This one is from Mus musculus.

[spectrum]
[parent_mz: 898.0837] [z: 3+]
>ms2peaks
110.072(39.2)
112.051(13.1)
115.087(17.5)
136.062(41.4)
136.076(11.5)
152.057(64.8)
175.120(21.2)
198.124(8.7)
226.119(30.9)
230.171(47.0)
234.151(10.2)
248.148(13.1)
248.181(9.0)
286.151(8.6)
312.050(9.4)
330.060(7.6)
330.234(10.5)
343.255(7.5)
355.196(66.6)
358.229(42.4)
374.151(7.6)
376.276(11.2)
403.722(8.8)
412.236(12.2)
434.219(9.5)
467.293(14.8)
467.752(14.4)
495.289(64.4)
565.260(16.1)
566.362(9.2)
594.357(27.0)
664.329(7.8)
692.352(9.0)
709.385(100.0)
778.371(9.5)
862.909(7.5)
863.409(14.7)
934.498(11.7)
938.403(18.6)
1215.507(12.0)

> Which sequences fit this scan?
[TMT6plex]-QHVDPQVTGGNDNYC[Carbamidomethyl]NVMMQR, probability 0.99

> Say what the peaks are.
110.072 is imm. H | 136.076 is imm. Y | 175.120 is y1 | 198.124 is internal PQ-CO | 226.119 is internal PQ | 230.171 is intact tag | 248.148 is b2^2+ | 286.151 is y2-NH3 | 330.234 is a1 | 355.196 is b4^2+ | 358.229 is b1 | 374.151 is internal C[Carbamidomethyl]NV | 403.722 is b5^2+ | 434.219 is y3 | 467.293 is a2 | 467.752 is b6^2+ | 495.289 is b2 | 565.260 is y4 | 566.362 is a3 | 594.357 is b3 | 664.329 is y5 | 692.352 is b4-NH3 | 709.385 is b4 | 778.371 is y6 | 934.498 is b6 | 938.403 is y7 | 1215.507 is y9

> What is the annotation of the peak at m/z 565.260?
The ion at m/z 565.260 is y4, corresponding to the last 4 residues (MMQR), charge 1+.

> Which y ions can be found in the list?
y1, y3, y4, y5, y6, y7 and y9.